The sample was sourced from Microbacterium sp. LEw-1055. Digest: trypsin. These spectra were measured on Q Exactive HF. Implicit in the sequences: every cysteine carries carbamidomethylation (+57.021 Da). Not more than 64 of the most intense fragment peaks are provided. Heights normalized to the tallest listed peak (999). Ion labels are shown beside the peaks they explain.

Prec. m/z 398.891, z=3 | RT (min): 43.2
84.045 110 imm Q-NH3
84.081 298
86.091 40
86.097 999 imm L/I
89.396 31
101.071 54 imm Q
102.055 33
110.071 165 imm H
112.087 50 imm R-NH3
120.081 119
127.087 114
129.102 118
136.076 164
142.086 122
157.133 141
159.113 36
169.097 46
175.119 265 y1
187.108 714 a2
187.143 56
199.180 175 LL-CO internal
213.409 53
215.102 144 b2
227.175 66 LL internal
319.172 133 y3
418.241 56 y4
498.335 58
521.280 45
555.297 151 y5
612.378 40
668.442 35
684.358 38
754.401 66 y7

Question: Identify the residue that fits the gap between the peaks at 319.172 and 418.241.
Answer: Difference 99.069, in line with valine (V) (residue mass 99.068).

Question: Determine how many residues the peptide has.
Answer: 11 amino acid residues.

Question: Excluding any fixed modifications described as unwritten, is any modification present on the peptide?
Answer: No, there is none to report.

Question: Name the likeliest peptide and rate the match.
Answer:
* DVLLAQHVGSR (0.99)

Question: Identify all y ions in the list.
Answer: y1, y3, y4, y5 and y7.

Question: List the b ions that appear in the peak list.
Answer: b2.

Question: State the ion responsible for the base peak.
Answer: m/z 86.097 corresponds to imm L/I, i.e. the immonium ion of leucine or isoleucine.

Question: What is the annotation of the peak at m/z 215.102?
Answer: Identity of m/z 215.102: b2 - the first 2 residues (DV), charge 1+.